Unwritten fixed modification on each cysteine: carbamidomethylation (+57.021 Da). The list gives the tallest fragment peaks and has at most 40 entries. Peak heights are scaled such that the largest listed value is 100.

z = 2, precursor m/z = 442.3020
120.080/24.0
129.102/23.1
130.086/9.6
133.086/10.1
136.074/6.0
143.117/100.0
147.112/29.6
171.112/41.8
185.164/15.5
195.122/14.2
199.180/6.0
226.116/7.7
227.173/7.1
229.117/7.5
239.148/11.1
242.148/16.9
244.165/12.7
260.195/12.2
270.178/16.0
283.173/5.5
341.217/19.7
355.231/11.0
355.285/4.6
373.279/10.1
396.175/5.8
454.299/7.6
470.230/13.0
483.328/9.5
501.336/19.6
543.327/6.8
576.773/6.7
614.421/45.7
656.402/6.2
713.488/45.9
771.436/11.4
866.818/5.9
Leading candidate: GLVLQILK
Confidence: 99%
Precursor error: -0.9 ppm
Intensity explained: 71%
Bond coverage: 6 of 7
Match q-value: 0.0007
From protein: Protein timeless homolog (tim-1, G5EDN3)
Protein positions: 564-571
Protein's organism: Caenorhabditis elegans
Neutral mass: 882.589 Da
Residues the ladder does not order: G1-L2
What each peak is: y(1)-H2O+ (129.102), y(1)-NH3+ (130.086), a(2)+ (143.117), y(1)+ (147.112), b(2)+ (171.112), int IL-CO (199.180), int IL (227.173), int LQ (242.148), y(2)+ (260.195), b(3)+ (270.178), int VLQ (341.217), int LQI (355.231), y(3)+ (373.279), int LVLQ (454.299), y(4)-H2O+ (483.328), y(4)+ (501.336), y(5)+ (614.421), y(6)+ (713.488)

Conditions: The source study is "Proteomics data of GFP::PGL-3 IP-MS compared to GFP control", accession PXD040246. The biological source of the sample is Caenorhabditis elegans. Experimental condition: material: embryos; treatment: heat stress (26 °C); extract: GFP-Trap immunoprecipitation. Proteolytic enzyme: trypsin. The instrument in this experiment was Orbitrap Exploris 480; ions were fragmented by HCD.